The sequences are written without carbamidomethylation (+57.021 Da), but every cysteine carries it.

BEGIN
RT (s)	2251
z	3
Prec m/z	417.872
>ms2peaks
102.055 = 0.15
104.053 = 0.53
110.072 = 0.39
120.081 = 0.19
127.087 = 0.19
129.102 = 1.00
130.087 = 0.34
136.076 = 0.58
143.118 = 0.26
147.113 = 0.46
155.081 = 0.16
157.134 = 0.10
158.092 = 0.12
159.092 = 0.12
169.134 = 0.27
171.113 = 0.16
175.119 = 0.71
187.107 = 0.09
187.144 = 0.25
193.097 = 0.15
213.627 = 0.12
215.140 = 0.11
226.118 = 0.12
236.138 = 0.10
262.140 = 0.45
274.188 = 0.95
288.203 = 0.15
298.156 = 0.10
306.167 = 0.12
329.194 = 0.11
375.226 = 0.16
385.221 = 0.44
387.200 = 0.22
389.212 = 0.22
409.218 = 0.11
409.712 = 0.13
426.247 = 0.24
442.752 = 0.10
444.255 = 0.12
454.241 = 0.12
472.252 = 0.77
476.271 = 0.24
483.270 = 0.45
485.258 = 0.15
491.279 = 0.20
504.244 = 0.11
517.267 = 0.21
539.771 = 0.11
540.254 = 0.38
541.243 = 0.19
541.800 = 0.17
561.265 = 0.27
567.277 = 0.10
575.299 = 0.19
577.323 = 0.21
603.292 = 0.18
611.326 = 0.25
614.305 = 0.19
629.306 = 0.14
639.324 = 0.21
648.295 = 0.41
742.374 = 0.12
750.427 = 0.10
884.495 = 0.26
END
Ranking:
1) KWENAM(+15.99)TIDK (confidence 0.99)
Chemical formula: C54H86N14O18S; Calculated monoisotopic mass: 1250.5965 Da; Intensity explained: 27%; Bond coverage: 6 of 9; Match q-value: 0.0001
Matched peaks: Imm-E 102.06; Imm-M 104.05; y1-H2O 129.10; y1-NH3 130.09; y1 147.11; b2^2 158.09; Imm-W 159.09; y2 262.14; b2-NH3 298.16; y3 375.23; y4 476.27; b4-H2O 540.25; b4-NH3 541.24; b5 629.31
Further peaks fit a co-eluting peptide: GRDGPGVMGPGPR, charge 3, m/z 418.21; its peaks: y1 175.12; y3 329.19; y4 426.25; y5 483.27; y6 614.31; b7 639.32

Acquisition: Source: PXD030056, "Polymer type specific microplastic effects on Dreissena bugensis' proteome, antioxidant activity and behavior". The sample derives from Dreissena rostriformis bugensis. Conditions of this sample: material: digestive gland. Proteins were proteolysed with trypsin. For these measurements the instrument was Q Exactive HF-X.